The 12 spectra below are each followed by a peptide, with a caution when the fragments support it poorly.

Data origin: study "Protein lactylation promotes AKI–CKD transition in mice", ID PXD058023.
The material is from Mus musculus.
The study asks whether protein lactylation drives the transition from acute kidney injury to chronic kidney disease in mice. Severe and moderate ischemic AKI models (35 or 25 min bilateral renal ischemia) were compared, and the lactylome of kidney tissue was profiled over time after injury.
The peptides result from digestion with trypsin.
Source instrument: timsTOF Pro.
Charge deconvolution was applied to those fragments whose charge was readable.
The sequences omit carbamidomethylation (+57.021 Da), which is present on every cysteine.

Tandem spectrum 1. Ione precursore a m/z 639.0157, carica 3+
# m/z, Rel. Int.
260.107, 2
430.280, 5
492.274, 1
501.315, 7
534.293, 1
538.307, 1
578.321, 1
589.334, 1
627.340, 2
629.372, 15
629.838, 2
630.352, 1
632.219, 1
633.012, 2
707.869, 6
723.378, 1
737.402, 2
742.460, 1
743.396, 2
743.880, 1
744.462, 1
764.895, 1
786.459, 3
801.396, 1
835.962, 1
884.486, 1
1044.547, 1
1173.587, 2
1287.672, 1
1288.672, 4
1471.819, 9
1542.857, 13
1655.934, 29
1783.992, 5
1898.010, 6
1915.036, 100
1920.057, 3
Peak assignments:
m/z 430.280: y4
m/z 501.315: y5 +A
m/z 629.372: y6 +Q
m/z 742.460: y7 +L
m/z 1471.819: y12
m/z 1542.857: y13 +A
m/z 1655.934: y14 +L
m/z 1783.992: y15 +Q
m/z 260.107: b2 +MQ
m/z 786.459: b6
m/z 1044.547: b8 +EE
m/z 1173.587: b9 +E
m/z 707.869: b11++ +LQ
m/z 743.396: b12++ +A
m/z 633.012: prec-H2O+++
m/z 1915.036: prec
Possible sequences:
1. MQLAKK(hib)EEELQAALAR (55%)
2. MQLAK(hib)KEEELQAALAR (30%)
The site of the modification is ambiguous.

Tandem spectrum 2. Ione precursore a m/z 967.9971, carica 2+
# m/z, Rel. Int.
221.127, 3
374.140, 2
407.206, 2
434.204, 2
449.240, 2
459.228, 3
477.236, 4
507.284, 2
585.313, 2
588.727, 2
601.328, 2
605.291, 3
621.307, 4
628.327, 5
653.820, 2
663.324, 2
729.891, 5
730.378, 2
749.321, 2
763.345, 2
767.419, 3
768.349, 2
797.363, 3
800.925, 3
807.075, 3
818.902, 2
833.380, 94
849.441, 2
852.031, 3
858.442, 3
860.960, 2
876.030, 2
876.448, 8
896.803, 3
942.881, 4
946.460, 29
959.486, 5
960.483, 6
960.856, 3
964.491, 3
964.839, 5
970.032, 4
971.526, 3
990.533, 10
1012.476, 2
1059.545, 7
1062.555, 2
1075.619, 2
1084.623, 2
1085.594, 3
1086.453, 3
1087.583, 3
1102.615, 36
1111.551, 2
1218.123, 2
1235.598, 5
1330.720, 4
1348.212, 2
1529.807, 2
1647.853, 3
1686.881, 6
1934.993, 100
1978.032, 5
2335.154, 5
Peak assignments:
m/z 407.206: y3 +MTR
m/z 621.307: y5 +DV
m/z 833.380: y7 +PD
m/z 946.460: y8 +I
m/z 1059.545: y9 +L
m/z 1330.720: y11 +GK(hib)
m/z 729.891: y12++ +Q
m/z 1686.881: y14 +ID
m/z 477.236: b4
m/z 605.291: b5 +Q
m/z 876.448: b7 +GK(hib)
m/z 1102.615: b9 +LI
m/z 628.327: y10-H2O++
m/z 459.228: b4-H2O
m/z 858.442: b7-H2O
m/z 971.526: b8-H2O
m/z 1084.623: b9-H2O
m/z 1085.594: b9-NH3
m/z 221.127: a2
m/z 449.240: a4
m/z 959.486: prec-NH3++
m/z 1934.993: prec
Possible sequences:
1. TFIDQGK(hib)LIPDDVMTR (85%)

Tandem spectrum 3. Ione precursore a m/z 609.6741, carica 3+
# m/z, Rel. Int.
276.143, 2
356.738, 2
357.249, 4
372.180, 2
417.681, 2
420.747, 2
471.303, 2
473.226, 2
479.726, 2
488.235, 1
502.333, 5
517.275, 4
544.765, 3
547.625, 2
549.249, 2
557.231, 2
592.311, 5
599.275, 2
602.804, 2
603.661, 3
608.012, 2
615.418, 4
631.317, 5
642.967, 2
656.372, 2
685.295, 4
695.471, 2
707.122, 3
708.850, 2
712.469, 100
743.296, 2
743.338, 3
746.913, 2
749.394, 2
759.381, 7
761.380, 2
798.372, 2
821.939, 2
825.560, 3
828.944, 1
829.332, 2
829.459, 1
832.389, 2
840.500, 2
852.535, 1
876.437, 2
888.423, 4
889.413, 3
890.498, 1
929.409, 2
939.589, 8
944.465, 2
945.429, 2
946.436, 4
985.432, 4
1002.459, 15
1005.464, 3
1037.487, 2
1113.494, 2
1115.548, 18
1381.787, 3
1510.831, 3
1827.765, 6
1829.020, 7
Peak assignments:
m/z 502.333: y3 +LK(hib)R
m/z 615.418: y4 +I
m/z 712.469: y5 +P
m/z 356.738: y5++
m/z 825.560: y6 +L
m/z 939.589: y7 +N
m/z 1381.787: y11
m/z 828.944: y13++ +FQ
m/z 517.275: b5
m/z 631.317: b6 +N
m/z 759.381: b7 +Q
m/z 888.423: b8 +E
m/z 1002.459: b9 +N
m/z 1115.548: b10 +L
m/z 746.913: y12-NH3++
m/z 985.432: b9-NH3
m/z 603.661: prec-H2O+++
Possible sequences:
1. AVFQANQENLPILK(hib)R (90%)

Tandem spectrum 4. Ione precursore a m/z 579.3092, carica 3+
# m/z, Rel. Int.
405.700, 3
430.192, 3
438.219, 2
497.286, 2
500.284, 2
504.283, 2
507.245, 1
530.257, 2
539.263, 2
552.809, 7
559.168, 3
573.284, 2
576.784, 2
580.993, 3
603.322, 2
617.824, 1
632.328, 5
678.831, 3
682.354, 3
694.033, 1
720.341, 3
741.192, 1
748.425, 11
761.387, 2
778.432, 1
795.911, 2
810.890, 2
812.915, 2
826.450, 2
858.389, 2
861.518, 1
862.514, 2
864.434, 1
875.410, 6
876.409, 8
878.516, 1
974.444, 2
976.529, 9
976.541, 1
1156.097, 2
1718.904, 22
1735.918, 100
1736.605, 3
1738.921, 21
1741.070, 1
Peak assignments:
m/z 632.328: y5
m/z 875.410: y7 +DQ
m/z 438.219: y7++
m/z 748.425: b5
m/z 861.518: b6 +I
m/z 976.541: b7 +D
m/z 552.809: b8++ +Q
m/z 858.389: y7-NH3
m/z 1735.918: prec
Possible sequences:
1. IKEK(hib)YIDQEELNK (20%)
2. IK(hib)EKYIDQEELNK (20%)
The site of the modification is ambiguous.

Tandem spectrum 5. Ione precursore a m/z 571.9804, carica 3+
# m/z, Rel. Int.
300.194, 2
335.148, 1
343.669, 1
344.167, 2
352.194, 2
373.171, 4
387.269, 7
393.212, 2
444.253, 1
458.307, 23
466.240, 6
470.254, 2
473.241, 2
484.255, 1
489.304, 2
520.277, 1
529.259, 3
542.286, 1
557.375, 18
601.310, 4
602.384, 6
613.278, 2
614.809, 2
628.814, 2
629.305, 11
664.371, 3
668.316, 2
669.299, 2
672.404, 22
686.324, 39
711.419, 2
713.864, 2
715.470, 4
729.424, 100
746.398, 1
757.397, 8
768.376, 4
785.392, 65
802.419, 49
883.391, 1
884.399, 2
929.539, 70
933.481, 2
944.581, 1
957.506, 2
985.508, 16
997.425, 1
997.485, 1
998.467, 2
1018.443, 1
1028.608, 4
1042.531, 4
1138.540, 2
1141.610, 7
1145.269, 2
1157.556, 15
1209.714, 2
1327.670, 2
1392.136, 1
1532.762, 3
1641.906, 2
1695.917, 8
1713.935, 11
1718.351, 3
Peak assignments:
m/z 387.269: y3 +VIR
m/z 458.307: y4 +A
m/z 557.375: y5 +V
m/z 672.404: y6 +D
m/z 729.424: y7 +G
m/z 929.539: y8 +K(lac)
m/z 1028.608: y9 +V
m/z 352.194: b3 +THI
m/z 466.240: b4 +N
m/z 629.305: b5 +Y
m/z 686.324: b6 +G
m/z 343.669: b6++
m/z 785.392: b7 +V
m/z 985.508: b8 +K(lac)
m/z 1042.531: b9 +G
m/z 1157.556: b10 +D
m/z 628.814: b11++ +V
m/z 1327.670: b12 +A
m/z 713.864: b13++ +V
m/z 711.419: y7-H2O
m/z 668.316: b6-H2O
m/z 669.299: b6-NH3
m/z 335.148: b6-NH3++
m/z 484.255: b8-H2O++
m/z 601.310: a5
m/z 757.397: a7
m/z 1713.935: prec
m/z 373.171: internal K(lac)GD
m/z 520.277: internal YGVK(lac)
Possible sequences:
1. THINYGVK(lac)GDVAVIR (90%)

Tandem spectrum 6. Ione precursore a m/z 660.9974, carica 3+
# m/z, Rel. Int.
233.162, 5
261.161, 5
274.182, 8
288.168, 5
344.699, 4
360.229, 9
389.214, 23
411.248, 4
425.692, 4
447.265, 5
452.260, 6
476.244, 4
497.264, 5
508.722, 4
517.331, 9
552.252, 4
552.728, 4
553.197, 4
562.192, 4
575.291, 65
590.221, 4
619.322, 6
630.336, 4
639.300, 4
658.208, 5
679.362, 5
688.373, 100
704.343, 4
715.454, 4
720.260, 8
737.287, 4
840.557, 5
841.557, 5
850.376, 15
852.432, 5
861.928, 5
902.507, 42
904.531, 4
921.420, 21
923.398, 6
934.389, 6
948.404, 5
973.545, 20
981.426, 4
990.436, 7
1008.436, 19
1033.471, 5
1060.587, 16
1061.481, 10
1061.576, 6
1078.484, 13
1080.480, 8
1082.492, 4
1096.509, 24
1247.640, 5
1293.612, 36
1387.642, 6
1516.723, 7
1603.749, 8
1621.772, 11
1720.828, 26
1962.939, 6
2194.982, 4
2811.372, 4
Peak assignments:
m/z 274.182: y2 +VR
m/z 389.214: y3 +D
m/z 575.291: y4 +W
m/z 688.373: y5 +L
m/z 344.699: y5++
m/z 902.507: y6 +K(hib)
m/z 973.545: y7 +A
m/z 1060.587: y8 +S
m/z 1621.772: y14
m/z 1720.828: y15 +V
m/z 261.161: b2 +LF
m/z 360.229: b3 +V
m/z 447.265: b4 +S
m/z 850.376: b8
m/z 921.420: b9 +A
m/z 1008.436: b10 +S
m/z 1293.612: b12 +AK(hib)
m/z 1516.723: y13-H2O
m/z 1603.749: y14-H2O
m/z 990.436: b10-H2O
m/z 1061.481: b11-H2O
m/z 233.162: a2
Possible sequences:
1. LFVSGACDASAK(hib)LWDVR (90%)

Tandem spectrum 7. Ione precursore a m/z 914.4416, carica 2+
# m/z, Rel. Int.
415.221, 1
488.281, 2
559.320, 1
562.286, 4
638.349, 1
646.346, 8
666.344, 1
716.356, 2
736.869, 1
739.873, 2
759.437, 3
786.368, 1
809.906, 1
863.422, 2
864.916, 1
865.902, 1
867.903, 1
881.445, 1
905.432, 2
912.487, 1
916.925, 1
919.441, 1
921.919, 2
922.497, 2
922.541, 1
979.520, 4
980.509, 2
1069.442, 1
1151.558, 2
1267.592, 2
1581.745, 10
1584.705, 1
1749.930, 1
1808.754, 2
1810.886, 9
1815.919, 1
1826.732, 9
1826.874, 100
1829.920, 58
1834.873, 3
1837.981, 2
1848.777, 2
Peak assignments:
m/z 488.281: y4
m/z 559.320: y5 +A
m/z 646.346: y6 +S
m/z 759.437: y7 +I
m/z 922.497: y8 +Y
m/z 979.520: y9 +G
m/z 1151.558: y11 +GN(deam)
m/z 1581.745: y14 +DK(lac)D
m/z 864.916: y15++ +F
m/z 562.286: b4
m/z 1069.442: b9
m/z 905.432: prec-H2O++
Possible sequences:
1. VFDK(lac)DGN(deam)GYISAAELR (40%)

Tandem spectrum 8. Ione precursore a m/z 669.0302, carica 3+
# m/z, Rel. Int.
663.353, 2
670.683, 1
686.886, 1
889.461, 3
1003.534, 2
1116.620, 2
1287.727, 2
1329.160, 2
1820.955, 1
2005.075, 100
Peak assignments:
m/z 889.461: y9
m/z 686.886: y13++
m/z 1820.955: y17
m/z 1003.534: b9
m/z 1116.620: b10 +L
m/z 663.353: prec-NH3+++
m/z 2005.075: prec
Possible sequences:
1. IASHSHVK(hib)GLGLDESGLAK (35%)

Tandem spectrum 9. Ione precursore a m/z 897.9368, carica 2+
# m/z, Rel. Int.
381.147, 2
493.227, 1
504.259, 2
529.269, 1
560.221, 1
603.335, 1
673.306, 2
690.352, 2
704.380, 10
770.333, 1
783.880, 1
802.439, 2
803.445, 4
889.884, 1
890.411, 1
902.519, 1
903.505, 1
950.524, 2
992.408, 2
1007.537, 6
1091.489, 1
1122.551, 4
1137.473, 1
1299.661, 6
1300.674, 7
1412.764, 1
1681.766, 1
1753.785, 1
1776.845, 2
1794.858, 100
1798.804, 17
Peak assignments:
m/z 504.259: y4
m/z 603.335: y5 +V
m/z 704.380: y6 +T
m/z 803.445: y7 +V
m/z 950.524: y8 +F
m/z 1007.537: y9 +G
m/z 1122.551: y10 +D
m/z 783.880: y13++ +DDK(hib)
m/z 1681.766: y14 +D
m/z 673.306: b5
m/z 992.408: b8 +DGF
m/z 1091.489: b9 +V
m/z 770.333: b6-H2O
m/z 1794.858: prec
m/z 560.221: internal DDDK(hib)
Possible sequences:
1. IDDDK(hib)DGFVTVDELK (90%)

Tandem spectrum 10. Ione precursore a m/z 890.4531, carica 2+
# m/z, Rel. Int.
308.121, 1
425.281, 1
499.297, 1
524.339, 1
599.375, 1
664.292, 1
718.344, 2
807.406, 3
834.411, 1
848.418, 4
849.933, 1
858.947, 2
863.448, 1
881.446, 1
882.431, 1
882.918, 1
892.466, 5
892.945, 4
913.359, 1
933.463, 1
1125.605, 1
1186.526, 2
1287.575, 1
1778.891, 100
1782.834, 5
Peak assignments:
m/z 664.292: y6
m/z 848.418: y8 +AL
m/z 718.344: b6
m/z 881.446: prec-H2O++
Possible sequences:
1. IM(ox)DQTLK(hib)ALMAAEDK (40%)

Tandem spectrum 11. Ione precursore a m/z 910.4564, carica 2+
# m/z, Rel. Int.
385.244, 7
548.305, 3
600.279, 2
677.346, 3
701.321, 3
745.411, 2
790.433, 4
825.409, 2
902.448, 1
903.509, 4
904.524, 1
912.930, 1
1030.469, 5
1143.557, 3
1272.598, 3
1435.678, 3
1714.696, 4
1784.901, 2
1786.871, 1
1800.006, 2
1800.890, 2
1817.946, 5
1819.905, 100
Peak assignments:
m/z 600.279: y6
m/z 701.321: y7 +T
m/z 1030.469: y10 +ISE
m/z 1143.557: y11 +L
m/z 1272.598: y12 +E
m/z 1435.678: y13 +Y
m/z 825.409: y14++ +K(hib)
m/z 385.244: b3 +GLK(hib)
m/z 548.305: b4 +Y
m/z 677.346: b5 +E
m/z 790.433: b6 +L
m/z 903.509: b7 +I
m/z 1819.905: prec
Possible sequences:
1. GLK(hib)YELISETGGSHDK (90%)

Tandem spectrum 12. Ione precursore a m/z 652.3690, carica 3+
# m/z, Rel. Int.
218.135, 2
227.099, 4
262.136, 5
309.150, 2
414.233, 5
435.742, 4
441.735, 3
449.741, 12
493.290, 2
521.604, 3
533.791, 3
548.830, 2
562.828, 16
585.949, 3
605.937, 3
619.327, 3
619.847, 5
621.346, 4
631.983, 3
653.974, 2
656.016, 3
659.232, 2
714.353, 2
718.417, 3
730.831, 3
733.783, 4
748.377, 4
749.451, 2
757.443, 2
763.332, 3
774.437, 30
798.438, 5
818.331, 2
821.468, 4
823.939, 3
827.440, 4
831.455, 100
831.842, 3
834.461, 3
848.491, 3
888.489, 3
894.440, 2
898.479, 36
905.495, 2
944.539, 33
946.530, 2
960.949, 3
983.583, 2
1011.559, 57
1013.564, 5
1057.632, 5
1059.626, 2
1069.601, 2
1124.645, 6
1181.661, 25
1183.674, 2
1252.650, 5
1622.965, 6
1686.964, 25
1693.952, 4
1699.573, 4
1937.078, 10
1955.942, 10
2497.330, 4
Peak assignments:
m/z 262.136: y2 +DK
m/z 774.437: y7
m/z 831.455: y8 +G
m/z 944.539: y9 +L
m/z 1057.632: y10 +I
m/z 714.353: b6
m/z 827.440: b7 +L
m/z 898.479: b8 +A
m/z 449.741: b8++
m/z 1011.559: b9 +I
m/z 1124.645: b10 +L
m/z 562.828: b10++
m/z 1181.661: b11 +G
m/z 619.847: b12++ +G
m/z 1693.952: b16
m/z 414.233: y4-H2O
Possible sequences:
1. SPERPFLAILGGAK(hib)VADK (40%)